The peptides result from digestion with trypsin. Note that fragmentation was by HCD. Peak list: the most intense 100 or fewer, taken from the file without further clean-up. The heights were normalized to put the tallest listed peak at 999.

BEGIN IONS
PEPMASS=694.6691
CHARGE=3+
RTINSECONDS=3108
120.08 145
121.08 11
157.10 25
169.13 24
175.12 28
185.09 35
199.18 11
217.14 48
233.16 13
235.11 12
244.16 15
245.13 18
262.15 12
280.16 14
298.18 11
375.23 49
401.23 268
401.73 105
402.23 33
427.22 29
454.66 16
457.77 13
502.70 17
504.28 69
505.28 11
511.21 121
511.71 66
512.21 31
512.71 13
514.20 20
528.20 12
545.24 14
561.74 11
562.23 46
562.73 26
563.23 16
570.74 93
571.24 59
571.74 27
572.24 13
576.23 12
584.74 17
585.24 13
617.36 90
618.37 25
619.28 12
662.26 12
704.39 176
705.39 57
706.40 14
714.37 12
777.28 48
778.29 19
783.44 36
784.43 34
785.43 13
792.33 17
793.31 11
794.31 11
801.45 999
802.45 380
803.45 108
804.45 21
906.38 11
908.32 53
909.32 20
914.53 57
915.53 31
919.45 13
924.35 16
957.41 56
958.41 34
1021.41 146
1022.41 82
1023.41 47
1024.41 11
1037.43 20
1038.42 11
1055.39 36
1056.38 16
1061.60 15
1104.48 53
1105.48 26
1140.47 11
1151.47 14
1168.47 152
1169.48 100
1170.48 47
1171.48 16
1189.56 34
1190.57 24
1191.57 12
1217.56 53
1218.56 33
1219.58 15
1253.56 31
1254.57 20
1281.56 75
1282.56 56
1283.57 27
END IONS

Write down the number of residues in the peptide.
A total of 17 residues.

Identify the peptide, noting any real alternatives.
#1 IMDRM(+15.99)ENDFLPSLELSR: probable, 95%

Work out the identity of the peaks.
imm(F) (120.08); imm(F) 13C (121.08); internal-PS-CO (157.10); y1 (175.12); internal-PS (185.09); a2 (217.14); b2 (245.13); y2 (262.15); internal-LPS-H2O (280.16); internal-LPS (298.18); y3 (375.23); y7++ (401.23); y7++ 13C (401.73); y7++ 13C2 (402.23); internal-PSLE (427.22); y8++ (457.77); b8-NH3++ (502.70); y4 (504.28); y4 13C (505.28); b8++ (511.21); b8++ 13C (511.71); b8++ 13C2 (512.21); b8++ 13C3 (512.71); b9-NH3++ (576.23); b9++ (584.74); b9++ 13C (585.24); y5 (617.36); y5 13C (618.37); y6 (704.39); y6 13C (705.39); y6 13C2 (706.40); y7-H2O (783.44); y7-NH3 (784.43); y7-NH3 13C (785.43); y7 (801.45); y7 13C (802.45); y7 13C2 (803.45); y7 13C3 (804.45); b7 (906.38); y8 (914.53); y8 13C (915.53); y15++ (919.45); b8-CH4SO (957.41); b8-CH4SO 13C (958.41); b8 (1021.41); b8 13C (1022.41); b8 13C2 (1023.41); b8 13C3 (1024.41); y9 (1061.60); b9-CH4SO (1104.48); b9-CH4SO 13C (1105.48); a9 (1140.47); b9 (1168.47); b9 13C (1169.48); b9 13C2 (1170.48); b9 13C3 (1171.48); b10-CH4SO (1217.56); b10-CH4SO 13C (1218.56); a10 (1253.56); a10 13C (1254.57); b10 (1281.56); b10 13C (1282.56); b10 13C2 (1283.57)